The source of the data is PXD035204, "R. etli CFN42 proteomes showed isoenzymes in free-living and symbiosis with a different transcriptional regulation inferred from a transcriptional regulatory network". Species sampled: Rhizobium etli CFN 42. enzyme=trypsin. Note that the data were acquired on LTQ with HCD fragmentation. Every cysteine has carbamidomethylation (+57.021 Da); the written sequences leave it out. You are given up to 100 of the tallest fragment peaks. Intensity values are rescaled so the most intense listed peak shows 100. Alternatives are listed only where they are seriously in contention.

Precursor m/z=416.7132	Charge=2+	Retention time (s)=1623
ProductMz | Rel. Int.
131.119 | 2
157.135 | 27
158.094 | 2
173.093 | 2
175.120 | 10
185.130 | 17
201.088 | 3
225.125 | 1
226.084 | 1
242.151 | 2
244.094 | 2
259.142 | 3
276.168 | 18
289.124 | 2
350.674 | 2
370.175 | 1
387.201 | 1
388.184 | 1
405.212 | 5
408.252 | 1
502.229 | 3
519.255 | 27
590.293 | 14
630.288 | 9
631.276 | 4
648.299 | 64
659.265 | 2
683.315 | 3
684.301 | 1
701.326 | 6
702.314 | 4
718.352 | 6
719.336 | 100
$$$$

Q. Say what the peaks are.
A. y1 175.120; y2 276.168; y3 405.212; y4 519.255; y5 648.299; y6 719.336; b2 185.130; y1-NH3 158.094; y2-NH3 259.142; y3-H2O 387.201; y3-NH3 388.184; y4-NH3 502.229; y5-H2O 630.288; y5-NH3 631.276; y6-H2O 701.326; y6-NH3 702.314; a2 157.135; int(AE-CO) 173.093; int(AE) 201.088; int(EN-H2O) 226.084; int(EN) 244.094

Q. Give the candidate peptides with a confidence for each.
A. IAENETR [0.99]

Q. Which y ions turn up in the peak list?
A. y1, y2, y3, y4, y5 and y6.

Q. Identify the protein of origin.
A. Hypothetical conserved protein (RHE_PE00362, Q2K101), residues 237 to 243.

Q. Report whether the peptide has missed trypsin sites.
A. Missed cleavages: none.

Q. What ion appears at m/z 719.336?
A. m/z 719.336 is identified as y6, representing the last 6 residues (AENETR), charge 1+.